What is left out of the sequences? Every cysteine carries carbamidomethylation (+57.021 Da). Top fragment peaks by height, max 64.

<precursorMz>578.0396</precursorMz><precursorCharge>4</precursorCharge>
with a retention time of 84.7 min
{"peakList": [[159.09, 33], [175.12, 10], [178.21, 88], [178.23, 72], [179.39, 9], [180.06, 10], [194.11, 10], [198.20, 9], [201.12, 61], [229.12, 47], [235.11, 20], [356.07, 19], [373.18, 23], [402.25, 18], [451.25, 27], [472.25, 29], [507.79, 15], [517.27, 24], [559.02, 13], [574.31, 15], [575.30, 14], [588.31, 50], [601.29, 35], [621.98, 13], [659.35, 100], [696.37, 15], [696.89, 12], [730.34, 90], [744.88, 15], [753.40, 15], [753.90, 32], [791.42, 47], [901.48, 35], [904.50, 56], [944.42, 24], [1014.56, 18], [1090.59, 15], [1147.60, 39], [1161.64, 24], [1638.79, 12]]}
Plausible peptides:
#1 RSEVEEVDFAGWLCK[GG]TLR (99%)
PTMs: a diglycine remnant of ubiquitin on K15; Molecular formula: C100H157N29O32S; Mass error: +1.0 ppm; Matched intensity: 34%; Bond coverage: 10 of 17; Measured neutral mass: 2308.129 Da; Order not shown by the fragments: R1-E3, V7-D8, F9-A10, C14-L17
Ion assignments: immonium W (159.09); y1 (175.12); b3 (373.18); b4 (472.25); y8²⁺ (574.31); b5 (601.29); b6 (730.34); y5 (791.42); y6 (904.50); b8 (944.42); y7 (1090.59); y8 (1147.60)

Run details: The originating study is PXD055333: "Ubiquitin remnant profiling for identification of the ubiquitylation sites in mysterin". Taxonomy: Homo sapiens. Sample conditions: strain: HEK293T; material: cells; genotype: mysterin RING finger mutant (H4014N) overexpression; extract: K-ε-GG ubiquitin remnant peptide enrichment. Protease: trypsin. Instrument: Orbitrap Fusion Lumos (fragmentation by HCD).